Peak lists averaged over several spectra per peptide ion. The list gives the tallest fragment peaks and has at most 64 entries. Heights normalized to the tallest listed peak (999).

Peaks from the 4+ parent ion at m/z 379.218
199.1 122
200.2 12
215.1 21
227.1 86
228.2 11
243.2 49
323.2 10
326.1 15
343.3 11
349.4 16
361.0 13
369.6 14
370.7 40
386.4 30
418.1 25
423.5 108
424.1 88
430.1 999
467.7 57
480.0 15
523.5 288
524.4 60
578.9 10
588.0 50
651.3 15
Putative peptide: LILESIGHPHIER
Chance of being right: 99%
Chemical formula: C68H112N20O19 | Intensity explained: 79% | Residues the ladder does not order: S5-R13
Assignments:
a2: 199.1
b2: 227.1
y7^2 or b8-18^2: 423.5
y11^3: 430.1
y12^3: 467.7
y9^2: 523.5
y10^2: 588.0

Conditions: Origin (species): Schizosaccharomyces pombe. Fragmentation by CID. Expect fragment mass errors of up to 0.5 m/z.